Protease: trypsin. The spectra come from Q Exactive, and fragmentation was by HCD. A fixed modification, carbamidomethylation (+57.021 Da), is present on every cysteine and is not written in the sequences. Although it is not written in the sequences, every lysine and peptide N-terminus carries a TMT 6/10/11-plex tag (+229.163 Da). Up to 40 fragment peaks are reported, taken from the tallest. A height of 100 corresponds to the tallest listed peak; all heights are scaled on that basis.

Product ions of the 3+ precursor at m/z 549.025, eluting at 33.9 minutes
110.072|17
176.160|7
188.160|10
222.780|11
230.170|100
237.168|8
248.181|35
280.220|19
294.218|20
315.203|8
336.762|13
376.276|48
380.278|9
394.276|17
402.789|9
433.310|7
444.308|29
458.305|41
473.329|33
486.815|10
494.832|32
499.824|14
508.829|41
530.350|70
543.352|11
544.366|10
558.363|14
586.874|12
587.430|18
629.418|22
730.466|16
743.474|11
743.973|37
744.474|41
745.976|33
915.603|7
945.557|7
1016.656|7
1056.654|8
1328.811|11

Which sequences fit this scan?
* KLSQTVGPK (prob. 99%)

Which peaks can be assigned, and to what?
y1 376.276
y2 473.329
y2^2 237.168
y3 530.350
y4 629.418
y5 730.466
y7 945.557
b1 587.430
b1^2 294.218
b3^2 394.276
b4 915.603
b4^2 458.305
b5 1016.656
b5^2 508.829
b6^2 558.363
b7^2 586.874
b5-H2O^2 499.824
precursor-NH3^3 543.352
whole tag 230.170